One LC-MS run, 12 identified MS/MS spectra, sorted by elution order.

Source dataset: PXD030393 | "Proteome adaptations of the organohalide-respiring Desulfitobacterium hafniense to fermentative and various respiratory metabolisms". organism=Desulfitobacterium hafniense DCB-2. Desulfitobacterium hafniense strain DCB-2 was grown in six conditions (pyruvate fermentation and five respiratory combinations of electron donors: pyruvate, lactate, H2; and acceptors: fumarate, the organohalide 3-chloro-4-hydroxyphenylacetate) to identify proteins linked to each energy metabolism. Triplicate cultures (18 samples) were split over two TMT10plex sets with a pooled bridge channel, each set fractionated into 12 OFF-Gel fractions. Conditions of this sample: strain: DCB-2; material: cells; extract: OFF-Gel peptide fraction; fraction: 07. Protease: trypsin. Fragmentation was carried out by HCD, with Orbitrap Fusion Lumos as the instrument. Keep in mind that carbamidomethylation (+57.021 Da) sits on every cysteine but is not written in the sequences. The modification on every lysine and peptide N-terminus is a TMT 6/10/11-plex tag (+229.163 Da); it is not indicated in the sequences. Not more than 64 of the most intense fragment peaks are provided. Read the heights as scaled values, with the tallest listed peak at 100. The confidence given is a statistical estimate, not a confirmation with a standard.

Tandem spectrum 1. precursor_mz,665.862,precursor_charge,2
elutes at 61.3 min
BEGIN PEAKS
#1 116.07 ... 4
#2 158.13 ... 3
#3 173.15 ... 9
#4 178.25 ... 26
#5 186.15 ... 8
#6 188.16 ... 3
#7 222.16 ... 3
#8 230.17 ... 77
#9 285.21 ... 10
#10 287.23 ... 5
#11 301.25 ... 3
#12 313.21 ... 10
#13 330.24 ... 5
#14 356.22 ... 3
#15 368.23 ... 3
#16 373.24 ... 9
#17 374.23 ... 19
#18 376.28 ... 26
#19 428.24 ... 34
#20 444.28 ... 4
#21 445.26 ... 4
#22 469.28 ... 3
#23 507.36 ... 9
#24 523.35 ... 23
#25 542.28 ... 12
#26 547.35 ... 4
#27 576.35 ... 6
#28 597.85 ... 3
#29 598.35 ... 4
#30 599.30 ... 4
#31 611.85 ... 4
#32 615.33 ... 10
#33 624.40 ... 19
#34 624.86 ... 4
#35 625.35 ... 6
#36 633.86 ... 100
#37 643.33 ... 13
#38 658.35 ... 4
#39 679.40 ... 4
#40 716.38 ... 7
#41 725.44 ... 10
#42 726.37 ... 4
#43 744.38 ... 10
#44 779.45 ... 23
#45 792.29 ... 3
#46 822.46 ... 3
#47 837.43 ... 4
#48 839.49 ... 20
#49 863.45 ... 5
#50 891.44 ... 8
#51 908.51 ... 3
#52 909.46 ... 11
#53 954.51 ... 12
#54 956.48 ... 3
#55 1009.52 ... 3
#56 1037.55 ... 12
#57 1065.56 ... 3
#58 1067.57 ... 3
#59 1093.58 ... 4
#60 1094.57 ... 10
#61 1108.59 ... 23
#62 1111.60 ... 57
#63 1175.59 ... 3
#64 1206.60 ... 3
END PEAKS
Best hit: M(+15.99)DNTTFK
Estimated probability: 99%
Runners-up: n/a
Measured neutral mass: 1329.709 Da
Peak annotations: 230.17 whole tag | 376.28 y1 | 428.24 b2-CH4SO | 523.35 y2 | 542.28 b3-CH4SO | 624.40 y3 | 633.86 p-CH4SO 2+ | 643.33 b4-CH4SO | 725.44 y4 | 744.38 b5-CH4SO | 822.46 y5-NH3 | 839.49 y5 | 891.44 b6-CH4SO | 954.51 y6

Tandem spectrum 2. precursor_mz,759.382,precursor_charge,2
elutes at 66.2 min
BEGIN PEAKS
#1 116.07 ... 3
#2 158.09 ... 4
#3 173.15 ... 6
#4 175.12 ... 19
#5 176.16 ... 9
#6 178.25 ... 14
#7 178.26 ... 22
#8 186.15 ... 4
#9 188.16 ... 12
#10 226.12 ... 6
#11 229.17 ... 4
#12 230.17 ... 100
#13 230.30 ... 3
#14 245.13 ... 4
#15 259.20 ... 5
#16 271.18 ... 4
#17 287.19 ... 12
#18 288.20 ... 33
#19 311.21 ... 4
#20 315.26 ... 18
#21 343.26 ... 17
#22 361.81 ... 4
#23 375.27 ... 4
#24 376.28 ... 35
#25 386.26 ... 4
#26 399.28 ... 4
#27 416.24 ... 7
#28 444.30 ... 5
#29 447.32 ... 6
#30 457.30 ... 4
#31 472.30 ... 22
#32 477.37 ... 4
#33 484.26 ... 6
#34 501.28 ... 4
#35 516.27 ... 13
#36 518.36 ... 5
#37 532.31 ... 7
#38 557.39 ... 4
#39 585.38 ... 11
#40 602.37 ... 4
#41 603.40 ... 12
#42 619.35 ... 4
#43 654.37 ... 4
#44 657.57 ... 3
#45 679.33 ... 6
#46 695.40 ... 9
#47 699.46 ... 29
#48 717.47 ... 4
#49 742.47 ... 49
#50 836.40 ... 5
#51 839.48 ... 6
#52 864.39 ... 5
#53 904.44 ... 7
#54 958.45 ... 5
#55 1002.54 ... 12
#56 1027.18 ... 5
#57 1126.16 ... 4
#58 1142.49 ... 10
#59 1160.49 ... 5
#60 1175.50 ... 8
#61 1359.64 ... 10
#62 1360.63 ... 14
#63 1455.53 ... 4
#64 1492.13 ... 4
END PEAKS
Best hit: LGCSGCYDK
Estimated probability: 90%
Runners-up: n/a
Measured neutral mass: 1516.749 Da
Peak annotations: 230.17 whole tag | 315.26 a1 | 343.26 b1 | 376.28 y1 | 532.31 a3 | 654.37 y3 | 836.40 a6 | 864.39 b6 | 958.45 y6 | 1142.49 b8 | 1175.50 y8

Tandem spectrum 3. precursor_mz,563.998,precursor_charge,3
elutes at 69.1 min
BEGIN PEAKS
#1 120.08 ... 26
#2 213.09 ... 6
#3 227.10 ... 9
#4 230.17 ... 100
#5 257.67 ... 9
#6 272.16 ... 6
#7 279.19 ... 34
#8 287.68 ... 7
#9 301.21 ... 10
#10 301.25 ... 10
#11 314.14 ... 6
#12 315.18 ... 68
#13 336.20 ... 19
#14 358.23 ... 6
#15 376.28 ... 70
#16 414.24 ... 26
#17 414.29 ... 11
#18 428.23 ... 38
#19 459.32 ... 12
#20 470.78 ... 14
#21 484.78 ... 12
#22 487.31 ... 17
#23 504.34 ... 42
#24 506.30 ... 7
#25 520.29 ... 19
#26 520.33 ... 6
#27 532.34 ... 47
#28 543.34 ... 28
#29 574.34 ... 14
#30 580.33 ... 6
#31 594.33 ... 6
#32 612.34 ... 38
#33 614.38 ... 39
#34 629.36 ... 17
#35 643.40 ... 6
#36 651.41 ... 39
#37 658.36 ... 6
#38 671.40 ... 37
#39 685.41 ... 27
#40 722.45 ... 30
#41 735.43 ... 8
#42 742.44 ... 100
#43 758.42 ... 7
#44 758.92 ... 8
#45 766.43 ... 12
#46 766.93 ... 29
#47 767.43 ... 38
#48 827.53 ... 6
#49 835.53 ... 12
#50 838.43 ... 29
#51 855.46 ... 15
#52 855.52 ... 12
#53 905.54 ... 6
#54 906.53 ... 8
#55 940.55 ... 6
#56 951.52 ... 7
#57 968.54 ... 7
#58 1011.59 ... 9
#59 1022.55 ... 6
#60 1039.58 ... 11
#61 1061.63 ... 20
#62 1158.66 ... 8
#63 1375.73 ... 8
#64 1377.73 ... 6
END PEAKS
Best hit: QRDPELAFQK
Estimated probability: 99%
Runners-up: n/a
Measured neutral mass: 1688.972 Da
Peak annotations: 120.08 imm F | 213.09 int(DP) | 227.10 int(PE) | 230.17 whole tag | 257.67 b2 2+ | 315.18 b3 2+ | 358.23 b1 | 376.28 y1 | 428.23 b5 2+ | 484.78 b6 2+ | 487.31 y2-NH3 | 504.34 y2 | 520.29 b7 2+ | 612.34 b3-NH3 | 629.36 b3 | 651.41 y3 | 722.45 y4 | 835.53 y5 | 838.43 b5-NH3 | 855.46 b5 | 940.55 a6 | 951.52 b6-NH3 | 968.54 b6 | 1011.59 a7 | 1022.55 b7-NH3 | 1039.58 b7 | 1061.63 y7 | 1158.66 y8-H2O

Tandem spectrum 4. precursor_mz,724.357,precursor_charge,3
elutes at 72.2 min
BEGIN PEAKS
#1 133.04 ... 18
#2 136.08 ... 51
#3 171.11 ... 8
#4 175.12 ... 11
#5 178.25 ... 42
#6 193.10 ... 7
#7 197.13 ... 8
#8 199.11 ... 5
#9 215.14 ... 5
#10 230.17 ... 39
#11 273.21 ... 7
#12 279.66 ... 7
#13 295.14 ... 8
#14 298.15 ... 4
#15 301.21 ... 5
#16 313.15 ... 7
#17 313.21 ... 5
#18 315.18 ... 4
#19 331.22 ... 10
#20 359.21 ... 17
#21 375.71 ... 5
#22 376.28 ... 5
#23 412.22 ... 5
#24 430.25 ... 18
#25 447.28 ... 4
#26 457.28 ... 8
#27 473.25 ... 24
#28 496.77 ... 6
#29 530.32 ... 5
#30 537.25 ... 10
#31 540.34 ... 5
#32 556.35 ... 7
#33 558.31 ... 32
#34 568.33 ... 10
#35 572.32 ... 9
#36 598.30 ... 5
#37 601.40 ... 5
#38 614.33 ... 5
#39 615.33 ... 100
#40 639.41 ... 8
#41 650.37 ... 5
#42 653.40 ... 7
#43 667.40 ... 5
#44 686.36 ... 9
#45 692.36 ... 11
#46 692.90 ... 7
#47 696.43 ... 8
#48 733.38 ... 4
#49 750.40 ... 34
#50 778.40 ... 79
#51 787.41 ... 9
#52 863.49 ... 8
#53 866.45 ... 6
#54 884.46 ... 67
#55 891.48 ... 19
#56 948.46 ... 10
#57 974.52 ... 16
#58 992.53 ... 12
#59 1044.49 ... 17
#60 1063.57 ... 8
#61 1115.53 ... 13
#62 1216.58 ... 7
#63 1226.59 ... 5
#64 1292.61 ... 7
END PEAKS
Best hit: EAQGYLTACPTNVGTGM(+15.99)R
Estimated probability: 99%
Runners-up: n/a
Measured neutral mass: 2170.049 Da
Peak annotations: 133.04 imm C(cam) | 136.08 imm Y | 171.11 int(PT-CO) | 175.12 y1 | 197.13 int(LT-H2O) | 199.11 int(PT) | 215.14 int(LT) | 230.17 whole tag | 295.14 int(PTN-H2O) | 313.15 int(PTN) | 315.18 y3-CH4SO | 331.22 a1 | 359.21 b1 | 412.22 int(PTNV) | 430.25 b2 | 473.25 y5-CH4SO | 530.32 a3 | 537.25 y5 | 558.31 b3 | 572.32 y6-CH4SO | 598.30 b4-NH3 | 615.33 b4 | 686.36 y7-CH4SO | 750.40 a5 | 778.40 b5 | 787.41 y8-CH4SO | 863.49 a6 | 884.46 y9-CH4SO | 891.48 b6 | 948.46 y9 | 974.52 b7-H2O | 992.53 b7 | 1044.49 y10-CH4SO | 1063.57 b8 | 1115.53 y11-CH4SO | 1216.58 y12-CH4SO

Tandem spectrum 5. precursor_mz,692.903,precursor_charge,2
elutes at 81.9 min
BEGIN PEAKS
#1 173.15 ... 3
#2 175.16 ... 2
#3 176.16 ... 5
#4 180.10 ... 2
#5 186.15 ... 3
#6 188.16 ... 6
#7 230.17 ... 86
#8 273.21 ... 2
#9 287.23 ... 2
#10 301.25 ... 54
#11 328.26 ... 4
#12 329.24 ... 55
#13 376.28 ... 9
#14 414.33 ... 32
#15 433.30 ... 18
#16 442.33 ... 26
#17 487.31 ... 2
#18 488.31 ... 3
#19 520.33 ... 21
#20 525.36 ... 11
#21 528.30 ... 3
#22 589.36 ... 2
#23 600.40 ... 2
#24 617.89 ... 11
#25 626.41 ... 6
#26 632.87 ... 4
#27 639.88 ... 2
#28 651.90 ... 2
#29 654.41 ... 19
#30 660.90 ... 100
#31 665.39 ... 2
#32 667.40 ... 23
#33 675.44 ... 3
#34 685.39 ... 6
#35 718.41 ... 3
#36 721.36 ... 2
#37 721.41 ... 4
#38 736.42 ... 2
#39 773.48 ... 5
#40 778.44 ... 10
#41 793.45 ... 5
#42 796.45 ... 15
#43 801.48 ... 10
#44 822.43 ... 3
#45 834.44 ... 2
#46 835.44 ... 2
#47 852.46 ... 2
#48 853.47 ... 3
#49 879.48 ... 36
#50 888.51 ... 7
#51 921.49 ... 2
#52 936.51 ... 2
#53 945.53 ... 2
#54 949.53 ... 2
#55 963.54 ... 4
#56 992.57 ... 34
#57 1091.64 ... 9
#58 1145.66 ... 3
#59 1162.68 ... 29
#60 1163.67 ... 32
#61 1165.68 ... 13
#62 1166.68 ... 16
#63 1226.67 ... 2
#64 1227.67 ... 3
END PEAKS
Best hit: VIM(+15.99)EFSGK
Estimated probability: 99%
Runners-up: n/a
Measured neutral mass: 1383.791 Da
Peak annotations: 230.17 whole tag | 301.25 a1 | 329.24 b1 | 376.28 y1 | 414.33 a2 | 433.30 y2 | 442.33 b2 | 520.33 y3 | 525.36 b3-CH4SO | 589.36 b3 | 654.41 b4-CH4SO | 660.90 p-CH4SO 2+ | 667.40 y4 | 718.41 b4 | 778.44 y5-H2O | 796.45 y5 | 801.48 b5-CH4SO | 879.48 y6-CH4SO | 888.51 b6-CH4SO | 945.53 b7-CH4SO | 992.57 y7-CH4SO

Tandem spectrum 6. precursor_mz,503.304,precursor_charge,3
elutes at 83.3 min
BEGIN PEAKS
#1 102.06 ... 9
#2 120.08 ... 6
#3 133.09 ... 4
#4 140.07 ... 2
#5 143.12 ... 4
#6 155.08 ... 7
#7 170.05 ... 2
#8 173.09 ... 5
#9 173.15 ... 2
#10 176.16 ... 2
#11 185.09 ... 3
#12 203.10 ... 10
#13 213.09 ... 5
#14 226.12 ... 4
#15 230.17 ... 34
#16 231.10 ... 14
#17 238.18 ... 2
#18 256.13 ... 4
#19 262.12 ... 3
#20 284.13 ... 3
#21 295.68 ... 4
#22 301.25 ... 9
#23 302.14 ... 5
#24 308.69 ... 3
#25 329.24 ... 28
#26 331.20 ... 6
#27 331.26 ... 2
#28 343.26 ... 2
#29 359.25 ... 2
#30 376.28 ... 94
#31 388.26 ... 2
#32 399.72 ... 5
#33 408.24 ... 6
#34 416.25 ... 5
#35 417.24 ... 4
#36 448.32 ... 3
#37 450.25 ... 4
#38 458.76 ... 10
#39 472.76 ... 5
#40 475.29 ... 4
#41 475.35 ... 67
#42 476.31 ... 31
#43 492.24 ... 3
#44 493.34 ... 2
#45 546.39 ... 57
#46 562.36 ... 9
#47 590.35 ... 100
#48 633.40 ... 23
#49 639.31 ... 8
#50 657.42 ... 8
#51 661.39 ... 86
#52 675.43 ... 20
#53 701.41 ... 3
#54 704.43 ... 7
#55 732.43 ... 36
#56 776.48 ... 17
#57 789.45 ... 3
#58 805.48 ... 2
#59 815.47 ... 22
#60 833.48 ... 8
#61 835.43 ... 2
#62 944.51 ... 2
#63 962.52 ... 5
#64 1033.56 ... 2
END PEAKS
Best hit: VFNAATEAVK
Estimated probability: 99%
Runners-up: n/a
Measured neutral mass: 1506.890 Da
Peak annotations: 102.06 imm E | 120.08 imm F | 155.08 int(AT-H2O) | 173.09 int(AT) | 203.10 int(TE-CO) | 213.09 int(TE-H2O) | 230.17 whole tag | 231.10 int(TE) | 238.18 y2 2+ | 262.12 int(FN) | 284.13 int(ATE-H2O) | 301.25 a1 | 302.14 int(ATE) | 329.24 b1 | 359.25 y1-NH3 | 376.28 y1 | 448.32 a2 | 475.35 y2 | 476.31 b2 | 546.39 y3 | 562.36 a3 | 590.35 b3 | 633.40 a4 | 657.42 y4-H2O | 661.39 b4 | 675.43 y4 | 704.43 a5 | 732.43 b5 | 776.48 y5 | 805.48 a6 | 815.47 b6-H2O | 833.48 b6 | 944.51 b7-H2O | 962.52 b7 | 1033.56 b8

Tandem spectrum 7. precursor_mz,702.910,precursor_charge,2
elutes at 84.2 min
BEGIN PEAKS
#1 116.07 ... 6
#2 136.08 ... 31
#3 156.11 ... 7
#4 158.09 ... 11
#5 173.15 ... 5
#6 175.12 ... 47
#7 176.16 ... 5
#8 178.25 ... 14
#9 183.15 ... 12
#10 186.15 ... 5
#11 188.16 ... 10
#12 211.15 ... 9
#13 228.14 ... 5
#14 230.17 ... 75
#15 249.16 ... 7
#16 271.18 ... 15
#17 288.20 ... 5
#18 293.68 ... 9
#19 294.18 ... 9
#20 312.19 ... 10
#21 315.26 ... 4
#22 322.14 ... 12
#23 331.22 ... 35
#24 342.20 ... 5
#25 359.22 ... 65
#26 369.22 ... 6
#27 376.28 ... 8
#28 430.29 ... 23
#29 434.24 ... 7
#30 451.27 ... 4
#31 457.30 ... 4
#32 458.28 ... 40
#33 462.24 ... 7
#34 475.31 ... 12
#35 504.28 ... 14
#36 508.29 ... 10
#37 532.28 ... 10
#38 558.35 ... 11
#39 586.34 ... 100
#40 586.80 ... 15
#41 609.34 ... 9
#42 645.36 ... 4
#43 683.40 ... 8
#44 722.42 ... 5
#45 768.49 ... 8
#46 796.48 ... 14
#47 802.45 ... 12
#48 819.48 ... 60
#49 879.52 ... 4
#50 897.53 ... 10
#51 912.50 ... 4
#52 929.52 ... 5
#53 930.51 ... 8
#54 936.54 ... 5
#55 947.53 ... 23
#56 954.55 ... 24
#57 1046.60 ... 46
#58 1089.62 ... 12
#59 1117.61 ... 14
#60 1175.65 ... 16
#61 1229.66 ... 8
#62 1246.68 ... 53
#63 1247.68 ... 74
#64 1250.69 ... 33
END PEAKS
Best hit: EVQPLTGYIR
Estimated probability: 99%
Runners-up: n/a
Measured neutral mass: 1403.805 Da
Peak annotations: 136.08 imm Y | 158.09 y1-NH3 | 175.12 y1 | 183.15 int(PL-CO) | 211.15 int(PL) | 228.14 int(VQ) | 230.17 whole tag | 271.18 y2-NH3 | 288.20 y2 | 294.18 int(PLT-H2O) | 312.19 int(PLT) | 322.14 int(TGY) | 331.22 a1 | 359.22 b1 | 369.22 int(PLTG) | 430.29 a2 | 434.24 y3-NH3 | 451.27 y3 | 458.28 b2 | 508.29 y4 | 532.28 int(PLTGY) | 558.35 a3 | 586.34 b3 | 609.34 y5 | 645.36 int(PLTGYI) | 683.40 b4 | 722.42 y6 | 768.49 a5 | 796.48 b5 | 802.45 y7-NH3 | 819.48 y7 | 879.52 b6-H2O | 897.53 b6 | 929.52 y8-H2O | 930.51 y8-NH3 | 936.54 b7-H2O | 947.53 y8 | 954.55 b7 | 1046.60 y9 | 1089.62 a8 | 1117.61 b8

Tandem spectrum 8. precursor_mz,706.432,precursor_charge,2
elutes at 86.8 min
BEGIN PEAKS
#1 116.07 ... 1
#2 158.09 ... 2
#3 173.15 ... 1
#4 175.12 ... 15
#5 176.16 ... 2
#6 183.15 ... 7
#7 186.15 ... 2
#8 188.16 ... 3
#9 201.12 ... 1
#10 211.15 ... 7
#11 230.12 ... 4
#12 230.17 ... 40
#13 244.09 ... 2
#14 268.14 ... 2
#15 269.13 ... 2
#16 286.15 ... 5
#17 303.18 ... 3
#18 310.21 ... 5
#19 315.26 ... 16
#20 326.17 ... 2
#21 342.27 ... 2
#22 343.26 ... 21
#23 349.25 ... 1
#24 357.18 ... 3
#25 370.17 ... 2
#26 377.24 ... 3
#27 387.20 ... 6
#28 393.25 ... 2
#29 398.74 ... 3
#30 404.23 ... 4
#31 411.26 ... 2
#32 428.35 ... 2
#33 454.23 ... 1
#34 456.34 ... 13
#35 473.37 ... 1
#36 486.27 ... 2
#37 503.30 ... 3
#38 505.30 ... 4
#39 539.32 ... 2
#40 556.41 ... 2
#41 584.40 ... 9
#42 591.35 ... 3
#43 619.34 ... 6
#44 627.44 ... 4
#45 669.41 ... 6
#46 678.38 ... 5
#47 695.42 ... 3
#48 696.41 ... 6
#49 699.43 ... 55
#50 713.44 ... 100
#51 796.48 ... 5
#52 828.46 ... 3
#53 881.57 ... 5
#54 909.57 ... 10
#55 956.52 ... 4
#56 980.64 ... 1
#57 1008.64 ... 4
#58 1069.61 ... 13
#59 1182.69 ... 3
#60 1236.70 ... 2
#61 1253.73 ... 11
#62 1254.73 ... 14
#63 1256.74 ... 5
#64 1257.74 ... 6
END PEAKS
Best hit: ILQDPIVTQR
Estimated probability: 99%
Runners-up: n/a
Measured neutral mass: 1410.849 Da
Peak annotations: 158.09 y1-NH3 | 175.12 y1 | 183.15 int(PI-CO) | 201.12 int(VT) | 211.15 int(PI) | 230.12 int(TQ) | 230.17 whole tag | 244.09 int(QD) | 286.15 y2-NH3 | 303.18 y2 | 310.21 int(PIV) | 315.26 a1 | 326.17 int(DPI) | 343.26 b1 | 357.18 int(LQD) | 387.20 y3-NH3 | 404.23 y3 | 411.26 int(PIVT) | 428.35 a2 | 454.23 int(LQDP) | 456.34 b2 | 486.27 y4-NH3 | 503.30 y4 | 539.32 int(PIVTQ) | 556.41 a3 | 584.40 b3 | 695.42 y6-H2O | 696.41 y6-NH3 | 699.43 b4 | 713.44 y6 | 796.48 b5 | 828.46 y7 | 881.57 a6 | 909.57 b6 | 956.52 y8 | 980.64 a7 | 1008.64 b7 | 1069.61 y9

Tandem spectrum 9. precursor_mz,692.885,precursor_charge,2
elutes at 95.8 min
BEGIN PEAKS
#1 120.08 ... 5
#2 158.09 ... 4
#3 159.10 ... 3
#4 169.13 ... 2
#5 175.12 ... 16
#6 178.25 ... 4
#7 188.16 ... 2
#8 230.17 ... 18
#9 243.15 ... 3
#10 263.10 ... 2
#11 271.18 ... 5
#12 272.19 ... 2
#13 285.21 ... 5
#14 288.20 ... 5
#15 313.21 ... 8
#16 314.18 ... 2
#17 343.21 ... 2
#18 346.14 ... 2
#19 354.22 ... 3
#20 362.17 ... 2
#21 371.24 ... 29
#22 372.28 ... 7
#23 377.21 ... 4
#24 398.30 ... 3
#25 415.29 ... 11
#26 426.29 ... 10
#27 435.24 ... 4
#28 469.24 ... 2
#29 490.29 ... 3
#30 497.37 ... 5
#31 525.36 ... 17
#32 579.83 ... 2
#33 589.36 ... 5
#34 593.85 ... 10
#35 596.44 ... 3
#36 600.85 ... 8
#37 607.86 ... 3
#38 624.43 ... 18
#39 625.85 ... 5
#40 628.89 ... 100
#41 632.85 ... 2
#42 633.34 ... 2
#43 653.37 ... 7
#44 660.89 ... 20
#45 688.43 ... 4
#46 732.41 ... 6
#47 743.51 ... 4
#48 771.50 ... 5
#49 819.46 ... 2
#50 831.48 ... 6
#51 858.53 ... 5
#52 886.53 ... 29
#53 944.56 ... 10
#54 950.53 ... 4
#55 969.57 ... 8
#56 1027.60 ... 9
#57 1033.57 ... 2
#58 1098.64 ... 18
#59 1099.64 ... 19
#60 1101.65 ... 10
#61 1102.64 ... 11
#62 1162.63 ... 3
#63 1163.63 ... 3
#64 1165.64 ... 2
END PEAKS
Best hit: M(+15.99)LVVFDM(+15.99)IR
Estimated probability: 90%
Runners-up: n/a
Measured neutral mass: 1383.755 Da
Peak annotations: 120.08 imm F | 158.09 y1-NH3 | 175.12 y1 | 230.17 whole tag | 271.18 y2-NH3 | 288.20 y2 | 371.24 y3-CH4SO | 377.21 b1 | 426.29 b2-CH4SO | 435.24 y3 | 490.29 b2 | 525.36 b3-CH4SO | 589.36 b3 | 624.43 b4-CH4SO | 633.34 y5-CH4SO | 660.89 p-CH4SO 2+ | 688.43 b4 | 732.41 y6-CH4SO | 771.50 b5-CH4SO | 831.48 y7-CH4SO | 886.53 b6-CH4SO | 944.56 y8-CH4SO | 950.53 b6 | 1033.57 b7-CH4SO

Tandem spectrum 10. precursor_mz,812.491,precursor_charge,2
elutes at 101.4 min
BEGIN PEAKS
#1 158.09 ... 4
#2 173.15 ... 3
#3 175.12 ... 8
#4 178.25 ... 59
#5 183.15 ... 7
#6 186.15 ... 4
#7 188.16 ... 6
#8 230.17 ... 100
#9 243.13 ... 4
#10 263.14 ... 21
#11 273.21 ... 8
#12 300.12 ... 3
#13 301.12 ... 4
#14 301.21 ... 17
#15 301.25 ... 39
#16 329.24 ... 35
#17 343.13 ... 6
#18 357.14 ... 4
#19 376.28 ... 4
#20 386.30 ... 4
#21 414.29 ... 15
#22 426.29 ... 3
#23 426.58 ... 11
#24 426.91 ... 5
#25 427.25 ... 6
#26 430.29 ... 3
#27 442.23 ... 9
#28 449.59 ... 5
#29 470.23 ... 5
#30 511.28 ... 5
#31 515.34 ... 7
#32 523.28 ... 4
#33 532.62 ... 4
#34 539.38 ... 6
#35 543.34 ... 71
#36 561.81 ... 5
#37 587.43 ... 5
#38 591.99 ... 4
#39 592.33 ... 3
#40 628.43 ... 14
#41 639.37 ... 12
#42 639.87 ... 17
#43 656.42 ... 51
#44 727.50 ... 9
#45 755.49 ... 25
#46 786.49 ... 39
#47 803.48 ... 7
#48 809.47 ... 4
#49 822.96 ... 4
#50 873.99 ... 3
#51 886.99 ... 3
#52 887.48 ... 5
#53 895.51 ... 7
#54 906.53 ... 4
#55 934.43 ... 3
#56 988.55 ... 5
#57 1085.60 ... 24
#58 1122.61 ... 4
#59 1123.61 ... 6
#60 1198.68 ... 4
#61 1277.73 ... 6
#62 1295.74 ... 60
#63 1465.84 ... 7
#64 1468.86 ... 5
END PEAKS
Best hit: VPLPSDGILLSQR
Estimated probability: 99%
Runners-up: n/a
Measured neutral mass: 1622.967 Da
Peak annotations: 158.09 y1-NH3 | 175.12 y1 | 230.17 whole tag | 300.12 int(PSD) | 301.25 a1 | 329.24 b1 | 357.14 int(PSDG) | 426.29 b2 | 470.23 int(PSDGI) | 539.38 b3 | 639.37 y12-H2O 2+ | 639.87 y12-H2O 2+ 13C | 786.49 y7 | 803.48 p-H2O 2+ | 895.51 b7 | 988.55 y9 | 1085.60 y10 | 1198.68 y11 | 1277.73 y12-H2O | 1295.74 y12

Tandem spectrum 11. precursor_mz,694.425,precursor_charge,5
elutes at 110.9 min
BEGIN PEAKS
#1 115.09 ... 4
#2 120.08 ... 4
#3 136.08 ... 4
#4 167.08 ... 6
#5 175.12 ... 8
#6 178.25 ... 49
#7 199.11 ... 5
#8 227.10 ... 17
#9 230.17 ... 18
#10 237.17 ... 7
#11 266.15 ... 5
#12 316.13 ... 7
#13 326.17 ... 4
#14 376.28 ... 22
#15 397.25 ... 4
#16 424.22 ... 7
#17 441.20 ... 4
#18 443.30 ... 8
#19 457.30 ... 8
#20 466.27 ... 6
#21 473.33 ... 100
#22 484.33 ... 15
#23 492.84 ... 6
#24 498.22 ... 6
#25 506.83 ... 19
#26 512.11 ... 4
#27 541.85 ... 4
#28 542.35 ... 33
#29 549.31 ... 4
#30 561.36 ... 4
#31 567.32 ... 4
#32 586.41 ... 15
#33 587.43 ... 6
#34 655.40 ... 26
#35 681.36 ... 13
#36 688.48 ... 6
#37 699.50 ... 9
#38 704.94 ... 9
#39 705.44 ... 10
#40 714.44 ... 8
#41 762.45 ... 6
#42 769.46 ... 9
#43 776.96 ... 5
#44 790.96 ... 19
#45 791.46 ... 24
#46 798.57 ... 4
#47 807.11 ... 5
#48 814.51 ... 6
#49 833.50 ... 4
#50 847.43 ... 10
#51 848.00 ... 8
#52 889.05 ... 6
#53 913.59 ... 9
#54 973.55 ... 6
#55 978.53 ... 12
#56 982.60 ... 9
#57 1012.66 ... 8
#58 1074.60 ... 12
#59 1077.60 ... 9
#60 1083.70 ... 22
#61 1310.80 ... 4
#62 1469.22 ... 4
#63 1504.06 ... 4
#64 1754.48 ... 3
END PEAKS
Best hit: KTPGAVAPEVNGLPPASITNPSLVIIPK
Estimated probability: 90%
Runners-up: n/a
Measured neutral mass: 3467.089 Da
Peak annotations: 199.11 int(TP) | 227.10 int(PE) | 230.17 whole tag | 237.17 y2 2+ | 266.15 int(PPA) | 326.17 int(PEV) | 376.28 y1 | 397.25 int(PSLV) | 457.30 b5 2+ | 466.27 int(PPASI) | 473.33 y2 | 506.83 b6 2+ | 542.35 b7 2+ | 567.32 int(PPASIT) | 586.41 y3 | 587.43 b1 | 655.40 b9 2+ | 688.48 b2 | 699.50 y4 | 704.94 b10 2+ | 705.44 b10 2+ 13C | 798.57 y5 | 913.59 b5 | 1012.66 b6 | 1083.70 b7

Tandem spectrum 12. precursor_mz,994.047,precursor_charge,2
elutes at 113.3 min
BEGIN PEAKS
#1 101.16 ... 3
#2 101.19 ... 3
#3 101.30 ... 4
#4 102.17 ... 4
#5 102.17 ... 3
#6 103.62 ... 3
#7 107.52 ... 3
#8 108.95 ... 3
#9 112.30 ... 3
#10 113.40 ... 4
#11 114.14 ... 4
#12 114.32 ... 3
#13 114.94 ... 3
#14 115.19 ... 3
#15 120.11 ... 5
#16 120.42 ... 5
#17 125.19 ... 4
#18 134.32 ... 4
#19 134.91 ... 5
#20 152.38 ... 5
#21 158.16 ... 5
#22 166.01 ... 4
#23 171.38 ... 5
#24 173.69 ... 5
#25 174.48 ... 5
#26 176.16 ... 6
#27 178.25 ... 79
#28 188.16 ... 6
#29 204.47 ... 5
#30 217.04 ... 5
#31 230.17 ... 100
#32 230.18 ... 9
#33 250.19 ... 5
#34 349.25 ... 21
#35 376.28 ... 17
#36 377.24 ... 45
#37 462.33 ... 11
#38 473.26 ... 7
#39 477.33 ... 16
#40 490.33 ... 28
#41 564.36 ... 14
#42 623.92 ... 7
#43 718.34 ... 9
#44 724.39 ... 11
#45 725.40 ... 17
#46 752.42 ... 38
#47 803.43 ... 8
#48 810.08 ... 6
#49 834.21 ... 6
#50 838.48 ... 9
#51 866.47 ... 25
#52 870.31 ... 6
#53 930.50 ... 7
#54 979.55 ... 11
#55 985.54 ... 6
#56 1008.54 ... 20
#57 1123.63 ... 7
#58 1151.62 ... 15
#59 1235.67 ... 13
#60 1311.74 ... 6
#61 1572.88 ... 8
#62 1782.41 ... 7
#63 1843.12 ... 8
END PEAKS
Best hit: FLFDNIGNLCSTK
Estimated probability: 99%
Runners-up: n/a
Measured neutral mass: 1986.079 Da
Peak annotations: 230.17 whole tag | 349.25 a1 | 376.28 y1 | 377.24 b1 | 462.33 a2 | 477.33 y2 | 490.33 b2 | 564.36 y3 | 724.39 y4 | 752.42 b4 | 866.47 b5 | 979.55 b6 | 985.54 p-NH3 2+ | 1008.54 y7 | 1235.67 y9